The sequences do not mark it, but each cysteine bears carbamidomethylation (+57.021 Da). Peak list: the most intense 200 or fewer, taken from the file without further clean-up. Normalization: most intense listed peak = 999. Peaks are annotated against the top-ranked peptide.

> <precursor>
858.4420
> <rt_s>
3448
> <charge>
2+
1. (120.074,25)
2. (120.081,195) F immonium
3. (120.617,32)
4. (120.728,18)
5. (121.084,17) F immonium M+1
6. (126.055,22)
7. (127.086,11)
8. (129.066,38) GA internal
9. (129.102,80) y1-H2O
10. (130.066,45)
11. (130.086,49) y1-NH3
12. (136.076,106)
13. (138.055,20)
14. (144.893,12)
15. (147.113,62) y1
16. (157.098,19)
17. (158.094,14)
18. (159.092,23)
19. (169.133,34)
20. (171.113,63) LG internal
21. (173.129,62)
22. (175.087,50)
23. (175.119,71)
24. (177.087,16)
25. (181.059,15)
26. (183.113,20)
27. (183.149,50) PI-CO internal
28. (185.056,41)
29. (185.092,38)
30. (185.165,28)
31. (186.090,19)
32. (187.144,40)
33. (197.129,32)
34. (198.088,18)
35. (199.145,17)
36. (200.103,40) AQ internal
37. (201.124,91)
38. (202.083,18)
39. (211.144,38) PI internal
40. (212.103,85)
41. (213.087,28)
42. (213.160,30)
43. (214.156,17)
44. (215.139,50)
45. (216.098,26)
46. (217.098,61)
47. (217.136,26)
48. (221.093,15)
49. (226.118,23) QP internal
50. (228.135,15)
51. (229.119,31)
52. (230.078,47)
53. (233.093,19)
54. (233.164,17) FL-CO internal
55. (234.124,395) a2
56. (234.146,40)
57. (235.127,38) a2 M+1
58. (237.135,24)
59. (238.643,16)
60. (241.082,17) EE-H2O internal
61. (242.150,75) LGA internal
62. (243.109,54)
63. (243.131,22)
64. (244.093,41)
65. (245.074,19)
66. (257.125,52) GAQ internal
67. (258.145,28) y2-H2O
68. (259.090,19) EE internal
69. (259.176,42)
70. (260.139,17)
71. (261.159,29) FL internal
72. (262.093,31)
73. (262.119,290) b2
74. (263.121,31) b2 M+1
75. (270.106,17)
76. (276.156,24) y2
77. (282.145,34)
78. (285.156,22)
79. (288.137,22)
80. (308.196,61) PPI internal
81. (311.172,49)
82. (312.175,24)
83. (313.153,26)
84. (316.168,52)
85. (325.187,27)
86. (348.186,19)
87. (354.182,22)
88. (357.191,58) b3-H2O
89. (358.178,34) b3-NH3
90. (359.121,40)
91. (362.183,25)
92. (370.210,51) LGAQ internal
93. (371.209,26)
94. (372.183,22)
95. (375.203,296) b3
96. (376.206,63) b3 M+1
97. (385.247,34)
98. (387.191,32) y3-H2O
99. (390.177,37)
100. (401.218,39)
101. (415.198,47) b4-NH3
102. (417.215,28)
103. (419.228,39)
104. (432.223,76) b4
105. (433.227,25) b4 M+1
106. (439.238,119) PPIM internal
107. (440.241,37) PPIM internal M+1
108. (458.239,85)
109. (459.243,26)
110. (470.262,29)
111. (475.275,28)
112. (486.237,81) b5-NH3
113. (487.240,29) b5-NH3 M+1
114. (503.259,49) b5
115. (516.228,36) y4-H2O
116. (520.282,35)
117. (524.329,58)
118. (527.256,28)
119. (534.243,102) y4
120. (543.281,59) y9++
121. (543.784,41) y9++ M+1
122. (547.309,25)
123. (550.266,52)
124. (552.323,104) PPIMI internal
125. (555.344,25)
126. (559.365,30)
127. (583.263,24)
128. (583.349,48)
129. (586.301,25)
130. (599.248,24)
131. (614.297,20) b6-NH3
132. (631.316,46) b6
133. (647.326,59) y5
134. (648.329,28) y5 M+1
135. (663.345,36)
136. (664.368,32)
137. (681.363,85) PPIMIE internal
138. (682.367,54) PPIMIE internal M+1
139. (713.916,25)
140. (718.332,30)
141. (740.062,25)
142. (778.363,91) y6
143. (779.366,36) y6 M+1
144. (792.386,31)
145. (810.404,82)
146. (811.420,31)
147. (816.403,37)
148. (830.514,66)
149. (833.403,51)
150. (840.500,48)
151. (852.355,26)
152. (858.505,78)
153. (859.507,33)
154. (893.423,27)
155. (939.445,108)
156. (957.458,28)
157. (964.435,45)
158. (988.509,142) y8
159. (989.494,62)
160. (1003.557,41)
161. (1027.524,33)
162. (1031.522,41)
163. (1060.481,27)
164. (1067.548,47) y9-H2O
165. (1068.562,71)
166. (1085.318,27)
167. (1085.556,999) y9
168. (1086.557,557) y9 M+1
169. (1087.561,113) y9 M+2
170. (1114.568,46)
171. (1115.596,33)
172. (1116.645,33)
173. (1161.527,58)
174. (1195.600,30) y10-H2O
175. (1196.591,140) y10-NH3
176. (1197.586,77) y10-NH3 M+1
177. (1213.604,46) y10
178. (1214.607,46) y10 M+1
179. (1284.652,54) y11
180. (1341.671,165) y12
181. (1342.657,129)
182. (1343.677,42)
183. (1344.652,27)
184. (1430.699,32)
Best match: NFLGAQPPIMIEEEK
Posterior probability: 99%
Modified residues: none
Elemental formula: C77H122N18O24S
Residues the ladder does not order: N1-F2, P8-I9

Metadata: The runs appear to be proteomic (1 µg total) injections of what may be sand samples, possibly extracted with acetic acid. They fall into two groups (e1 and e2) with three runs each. The digestion used trypsin. How were the ions fragmented? By HCD.